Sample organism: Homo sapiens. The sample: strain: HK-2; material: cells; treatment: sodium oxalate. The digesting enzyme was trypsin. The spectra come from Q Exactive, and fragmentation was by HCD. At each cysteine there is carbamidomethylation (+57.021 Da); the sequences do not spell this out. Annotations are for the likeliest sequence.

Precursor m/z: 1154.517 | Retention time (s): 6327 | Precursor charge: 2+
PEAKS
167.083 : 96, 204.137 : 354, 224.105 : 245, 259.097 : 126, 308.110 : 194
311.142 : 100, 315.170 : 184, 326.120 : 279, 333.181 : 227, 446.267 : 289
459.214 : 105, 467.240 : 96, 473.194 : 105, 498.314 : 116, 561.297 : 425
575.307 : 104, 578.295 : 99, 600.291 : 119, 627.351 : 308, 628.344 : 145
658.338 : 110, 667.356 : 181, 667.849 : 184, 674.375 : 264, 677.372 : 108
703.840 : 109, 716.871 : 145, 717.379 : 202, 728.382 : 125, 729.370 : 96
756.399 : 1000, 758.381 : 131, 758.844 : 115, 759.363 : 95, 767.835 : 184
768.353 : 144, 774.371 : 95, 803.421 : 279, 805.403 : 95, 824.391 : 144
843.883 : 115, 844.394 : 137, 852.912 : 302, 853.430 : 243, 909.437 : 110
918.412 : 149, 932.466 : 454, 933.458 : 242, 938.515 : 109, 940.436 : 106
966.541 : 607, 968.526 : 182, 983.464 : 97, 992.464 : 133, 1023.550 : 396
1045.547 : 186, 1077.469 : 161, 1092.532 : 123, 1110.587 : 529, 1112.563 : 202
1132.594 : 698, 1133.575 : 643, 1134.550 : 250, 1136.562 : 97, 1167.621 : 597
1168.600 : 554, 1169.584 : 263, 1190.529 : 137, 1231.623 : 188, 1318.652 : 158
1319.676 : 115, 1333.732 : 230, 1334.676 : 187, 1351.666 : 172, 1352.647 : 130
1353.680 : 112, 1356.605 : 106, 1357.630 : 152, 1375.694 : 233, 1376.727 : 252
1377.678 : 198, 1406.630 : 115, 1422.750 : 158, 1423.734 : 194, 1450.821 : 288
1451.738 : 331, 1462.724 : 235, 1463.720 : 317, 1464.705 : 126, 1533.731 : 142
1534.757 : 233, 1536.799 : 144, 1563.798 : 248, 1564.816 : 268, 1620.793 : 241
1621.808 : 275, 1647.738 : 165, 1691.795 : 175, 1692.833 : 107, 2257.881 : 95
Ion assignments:
308.110: y2-H2O
326.120: y2
473.194: y3
758.844: b13-H2O^2+
767.835: b13^2+
824.391: b14^2+
843.883: b15-H2O^2+
844.394: b15-NH3^2+
852.912: b15^2+
918.412: b16^2+
1077.469: b9
1190.529: b10
1406.630: b12
1647.738: b14
Putative peptide: EGSTHNWQHITDQIGMFCF
Match confidence: medium, 65%
Close rivals: nothing close
Measured neutral mass: 2307.019 Da